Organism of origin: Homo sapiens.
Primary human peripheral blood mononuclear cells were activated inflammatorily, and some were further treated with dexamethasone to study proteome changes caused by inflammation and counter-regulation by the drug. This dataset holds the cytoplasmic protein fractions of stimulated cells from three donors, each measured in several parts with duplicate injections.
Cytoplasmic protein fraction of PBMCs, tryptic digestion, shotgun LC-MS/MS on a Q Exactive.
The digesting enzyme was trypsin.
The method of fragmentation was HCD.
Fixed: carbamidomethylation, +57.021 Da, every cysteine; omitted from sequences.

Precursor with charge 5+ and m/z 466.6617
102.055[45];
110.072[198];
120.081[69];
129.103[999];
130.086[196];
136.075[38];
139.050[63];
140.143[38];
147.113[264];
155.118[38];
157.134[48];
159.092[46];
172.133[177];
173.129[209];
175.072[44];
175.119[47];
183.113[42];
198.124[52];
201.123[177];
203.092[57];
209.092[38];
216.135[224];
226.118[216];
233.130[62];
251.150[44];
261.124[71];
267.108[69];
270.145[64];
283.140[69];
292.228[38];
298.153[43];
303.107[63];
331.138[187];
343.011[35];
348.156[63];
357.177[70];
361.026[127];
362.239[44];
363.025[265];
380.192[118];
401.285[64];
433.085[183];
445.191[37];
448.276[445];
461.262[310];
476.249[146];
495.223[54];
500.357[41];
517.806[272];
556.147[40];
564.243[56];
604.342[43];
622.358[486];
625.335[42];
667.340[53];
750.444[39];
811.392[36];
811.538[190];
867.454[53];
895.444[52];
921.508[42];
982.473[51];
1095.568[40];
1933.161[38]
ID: LSSSIIHEIDSILGNKPYSKK (90%)
Calculated mass: 2328.2689 Da
Mass error: +1.4 ppm
From protein: Voltage-gated potassium channel subunit beta-2 (KCNAB2, Q13303)
Position in protein: 343-363
Marked peaks: 147.11 is y1, 362.24 is y3, 622.36 is y5, 750.44 is y6, 921.51 is y8, 461.26 is y8++, 517.81 is y9++, 201.12 is b2, 867.45 is b8, 1095.57 is b10, 129.10 is y1-H2O, 130.09 is y1-NH3, 604.34 is y5-H2O, 183.11 is b2-H2O, 270.15 is b3-H2O, 357.18 is b4-H2O, 173.13 is a2, 348.16 is internal-PYS, 380.19 is internal-IHE, 445.19 is internal-EIDS, 476.25 is internal-KPYS, 495.22 is internal-HEID, 102.06 is E immonium, 110.07 is H immonium, 136.08 is Y immonium